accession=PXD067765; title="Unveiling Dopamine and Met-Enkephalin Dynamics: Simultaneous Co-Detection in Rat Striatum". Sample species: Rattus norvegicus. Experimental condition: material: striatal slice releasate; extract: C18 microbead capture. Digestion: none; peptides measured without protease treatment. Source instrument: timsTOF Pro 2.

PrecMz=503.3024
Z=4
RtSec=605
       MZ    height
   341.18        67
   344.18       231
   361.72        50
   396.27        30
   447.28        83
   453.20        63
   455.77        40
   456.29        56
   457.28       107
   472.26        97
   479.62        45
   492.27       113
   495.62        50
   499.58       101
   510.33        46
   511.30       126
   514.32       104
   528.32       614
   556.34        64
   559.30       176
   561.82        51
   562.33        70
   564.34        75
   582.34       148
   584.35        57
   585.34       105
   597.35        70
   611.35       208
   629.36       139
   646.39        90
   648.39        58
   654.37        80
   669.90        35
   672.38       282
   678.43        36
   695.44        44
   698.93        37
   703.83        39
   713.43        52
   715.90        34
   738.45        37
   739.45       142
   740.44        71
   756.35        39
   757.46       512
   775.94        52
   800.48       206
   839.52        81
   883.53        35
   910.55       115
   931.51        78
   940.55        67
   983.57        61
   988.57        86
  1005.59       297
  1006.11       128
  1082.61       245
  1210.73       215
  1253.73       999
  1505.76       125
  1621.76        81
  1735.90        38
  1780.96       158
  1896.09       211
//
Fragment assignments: {"344.18": "y3", "559.30": "y5", "672.38": "y6", "800.48": "y7", "514.32": "y9++", "1253.73": "y11", "528.32": "b4", "629.36": "b5", "757.46": "b6", "983.57": "b8", "492.27": "b8++", "1082.61": "b9", "669.90": "b11++", "556.34": "b14+++", "654.37": "y6-H2O", "910.55": "y8-H2O", "396.27": "b3-NH3", "611.35": "b5-H2O", "739.45": "b6-H2O", "740.44": "b6-NH3", "597.35": "b10-NH3++", "1005.59": "parent++", "341.18": "int. KPD", "695.44": "int. PEVKKL", "1006.11": "parent++ isotope"}
Candidates:
1) KRKDTKPEVKKLSKPDL, 99%
Chemical formula: C89H160N26O26
Monoisotopic mass: 2009.1997 Da
Bonds covered: 9 of 16
Measured neutral mass: 2009.180 Da
Stretches of unproven order: K1-D4, P7-E8, S13-K14, P15-L17